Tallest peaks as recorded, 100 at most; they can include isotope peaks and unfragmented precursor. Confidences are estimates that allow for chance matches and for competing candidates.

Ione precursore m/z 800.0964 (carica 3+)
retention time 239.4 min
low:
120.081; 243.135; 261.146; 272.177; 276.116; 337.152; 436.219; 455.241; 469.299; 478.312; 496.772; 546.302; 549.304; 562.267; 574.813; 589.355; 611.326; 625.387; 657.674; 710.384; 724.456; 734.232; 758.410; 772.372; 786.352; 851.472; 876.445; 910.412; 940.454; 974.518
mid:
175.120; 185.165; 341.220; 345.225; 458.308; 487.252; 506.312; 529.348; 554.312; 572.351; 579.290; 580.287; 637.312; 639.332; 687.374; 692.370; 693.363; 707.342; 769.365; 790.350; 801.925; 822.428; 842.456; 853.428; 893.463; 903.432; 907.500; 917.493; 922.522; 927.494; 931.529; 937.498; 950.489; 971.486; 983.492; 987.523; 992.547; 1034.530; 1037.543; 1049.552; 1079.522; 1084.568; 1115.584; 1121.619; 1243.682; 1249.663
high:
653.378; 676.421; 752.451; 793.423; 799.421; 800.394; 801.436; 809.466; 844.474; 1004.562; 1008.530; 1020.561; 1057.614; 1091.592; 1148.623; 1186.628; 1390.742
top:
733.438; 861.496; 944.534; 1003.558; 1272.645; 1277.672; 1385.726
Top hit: VVGIHFVGPNAGELM(+15.99)QGFALAVR [99%]
Molecular formula: C109H172N30O29S; Monoisotopic mass: 2397.2627 Da; Mass error: +1.9 ppm; Explained intensity: 48%; Organism: Toxoplasma gondii; Measured neutral mass: 2397.267 Da; Residues the ladder does not order: V1-H5, P9-N10, A21-V22
Assigned peaks: [(120.081, "immonium F"), (175.120, "y1"), (243.135, "int EL"), (345.225, "y3"), (455.241, "int GIHF"), (458.308, "y4"), (478.312, "a5"), (506.312, "b5"), (529.348, "y5"), (546.302, "b11 2+"), (574.813, "b12 2+"), (625.387, "a6"), (639.332, "b13 2+"), (653.378, "b6"), (676.421, "y6"), (687.374, "b14-NH3 2+"), (724.456, "a7"), (733.438, "y7"), (752.451, "b7"), (809.466, "b8"), (844.474, "y8-NH3"), (853.428, "b17-NH3 2+"), (861.496, "y8"), (944.534, "y9-CH4SO"), (1008.530, "y9"), (1020.561, "b10"), (1057.614, "y10-CH4SO"), (1091.592, "b11"), (1121.619, "y10"), (1148.623, "b12"), (1243.682, "y12-CH4SO"), (1249.663, "a13"), (1277.672, "b13"), (1390.742, "b14")]

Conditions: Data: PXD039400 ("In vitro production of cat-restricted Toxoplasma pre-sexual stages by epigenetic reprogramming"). Species in the dataset: Homo sapiens and Toxoplasma gondii RH. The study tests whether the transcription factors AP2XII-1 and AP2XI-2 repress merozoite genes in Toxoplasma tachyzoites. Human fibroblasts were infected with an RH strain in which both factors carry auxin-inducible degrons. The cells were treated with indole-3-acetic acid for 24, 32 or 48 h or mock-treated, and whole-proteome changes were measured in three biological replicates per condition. Experimental condition: strain: RH AP2XII-1 mAID / AP2XI-2 mAID; material: infected human foreskin fibroblast cells; genotype: AP2XII-1 and AP2XI-2 conditional double knockdown (auxin-inducible degron); treatment: indole-3-acetic acid (AP2 depletion); time: 48 h; medium: DMEM with 10% fetal bovine serum. Protease used: trypsin. The instrument was Q Exactive HF.